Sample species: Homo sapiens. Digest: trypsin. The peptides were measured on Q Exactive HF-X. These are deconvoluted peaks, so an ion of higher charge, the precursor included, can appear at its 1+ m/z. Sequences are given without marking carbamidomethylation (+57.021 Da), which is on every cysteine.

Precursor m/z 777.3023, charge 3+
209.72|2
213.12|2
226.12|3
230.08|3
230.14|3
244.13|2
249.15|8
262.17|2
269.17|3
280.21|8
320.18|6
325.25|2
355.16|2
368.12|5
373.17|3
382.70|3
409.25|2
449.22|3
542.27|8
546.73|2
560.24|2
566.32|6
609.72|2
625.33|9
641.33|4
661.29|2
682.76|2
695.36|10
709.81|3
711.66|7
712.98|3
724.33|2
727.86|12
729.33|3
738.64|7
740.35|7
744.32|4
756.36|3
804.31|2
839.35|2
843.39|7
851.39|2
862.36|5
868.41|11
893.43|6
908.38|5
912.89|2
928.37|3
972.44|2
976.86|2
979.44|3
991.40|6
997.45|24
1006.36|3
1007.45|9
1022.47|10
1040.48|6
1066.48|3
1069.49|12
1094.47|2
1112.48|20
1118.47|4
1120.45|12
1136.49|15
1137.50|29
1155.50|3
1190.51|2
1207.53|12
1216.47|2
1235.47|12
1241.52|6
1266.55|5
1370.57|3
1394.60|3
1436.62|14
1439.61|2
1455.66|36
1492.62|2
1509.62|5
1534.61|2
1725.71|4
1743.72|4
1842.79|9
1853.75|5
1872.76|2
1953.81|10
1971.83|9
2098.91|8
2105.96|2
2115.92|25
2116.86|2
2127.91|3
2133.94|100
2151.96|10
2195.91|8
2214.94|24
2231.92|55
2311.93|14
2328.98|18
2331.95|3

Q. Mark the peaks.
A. 280.21 (y2), 409.25 (y3), 625.33 (y5), 740.35 (y6), 868.41 (y7), 997.45 (y8), 1112.48 (y9), 1241.52 (y10), 1370.57 (y11), 325.25 (b2), 249.15 (b4++), 609.72 (b9++), 851.39 (y7-NH3), 979.44 (y8-H2O), 1094.47 (y9-H2O), 566.32 (b5-H3PO4), 695.36 (b6-H3PO4), 862.36 (b7-H3PO4), 991.40 (b8-H3PO4), 1120.45 (b9-H3PO4), 1235.47 (b10-H3PO4), 682.76 (b11-H3PO4++), 804.31 (b13-H3PO4++), 976.86 (b16-H3PO4++)

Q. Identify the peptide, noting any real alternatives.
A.
* R(+6.02)R(+6.02)GDS(+79.97)ES(+79.97)EEDEQDSEEVR(+6.02), 0.99

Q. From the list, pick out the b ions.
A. b2, b4 and b9.